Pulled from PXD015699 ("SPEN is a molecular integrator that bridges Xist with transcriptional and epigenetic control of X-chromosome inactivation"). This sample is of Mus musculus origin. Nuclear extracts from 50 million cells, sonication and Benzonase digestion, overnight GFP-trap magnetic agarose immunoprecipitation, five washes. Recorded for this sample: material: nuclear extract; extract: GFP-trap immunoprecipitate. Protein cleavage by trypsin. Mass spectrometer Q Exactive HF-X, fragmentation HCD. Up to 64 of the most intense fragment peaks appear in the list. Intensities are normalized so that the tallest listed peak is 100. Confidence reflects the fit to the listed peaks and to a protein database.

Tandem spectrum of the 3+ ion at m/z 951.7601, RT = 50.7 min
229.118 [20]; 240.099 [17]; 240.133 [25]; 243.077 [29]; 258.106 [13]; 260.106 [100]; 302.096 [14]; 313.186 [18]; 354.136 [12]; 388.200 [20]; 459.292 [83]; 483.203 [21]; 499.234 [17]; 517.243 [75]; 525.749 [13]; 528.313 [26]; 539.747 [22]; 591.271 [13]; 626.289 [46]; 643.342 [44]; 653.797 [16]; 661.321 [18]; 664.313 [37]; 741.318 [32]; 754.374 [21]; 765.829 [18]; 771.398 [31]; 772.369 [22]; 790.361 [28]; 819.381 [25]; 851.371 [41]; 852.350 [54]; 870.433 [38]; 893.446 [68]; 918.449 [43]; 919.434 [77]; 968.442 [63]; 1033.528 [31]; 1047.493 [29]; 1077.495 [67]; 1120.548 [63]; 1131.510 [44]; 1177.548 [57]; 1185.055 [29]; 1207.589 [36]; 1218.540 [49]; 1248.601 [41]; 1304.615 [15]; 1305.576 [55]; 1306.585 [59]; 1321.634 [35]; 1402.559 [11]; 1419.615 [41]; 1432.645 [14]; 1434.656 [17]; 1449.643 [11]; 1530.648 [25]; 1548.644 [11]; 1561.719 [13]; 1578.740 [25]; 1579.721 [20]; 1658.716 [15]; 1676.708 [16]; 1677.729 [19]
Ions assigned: none made
First choice: no confident match